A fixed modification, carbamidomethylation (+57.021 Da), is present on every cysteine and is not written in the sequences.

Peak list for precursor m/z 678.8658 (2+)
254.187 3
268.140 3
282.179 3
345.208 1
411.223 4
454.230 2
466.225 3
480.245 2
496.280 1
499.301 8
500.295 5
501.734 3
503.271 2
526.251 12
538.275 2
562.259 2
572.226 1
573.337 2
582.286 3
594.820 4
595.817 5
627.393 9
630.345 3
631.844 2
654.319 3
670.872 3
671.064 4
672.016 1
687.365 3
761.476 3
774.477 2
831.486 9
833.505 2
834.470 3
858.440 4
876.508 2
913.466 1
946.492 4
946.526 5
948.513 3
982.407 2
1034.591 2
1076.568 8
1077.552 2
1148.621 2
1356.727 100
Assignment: PAIEDGFKPVQR
ID confidence: 0.99
Close rivals: none in contention
Mods: none | Formula: C61H97N17O18 | Calculated monoisotopic mass: 1355.7197 Da | Error: -2.0 ppm | Intensity explained: 66% | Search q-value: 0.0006 | Precursor neutral mass: 1355.717 Da | Cleavage: one end was not made by the enzyme | Stretches of unproven order: P9-R12
Peak annotations: 499.30: y4+, 627.39: y5+, 774.48: y6+, 831.49: y7+, 946.53: y8+, 538.28: y9++, 594.82: y10++, 630.35: y11++, 282.18: b3+, 411.22: b4+, 526.25: b5+, 858.44: b8+, 254.19: a3+, 1356.73: precursor+

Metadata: The sample was obtained from Flavobacterium johnsoniae. Sample details: medium: CYE medium. Enzyme used for proteolysis: trypsin. The data come from timsTOF Pro.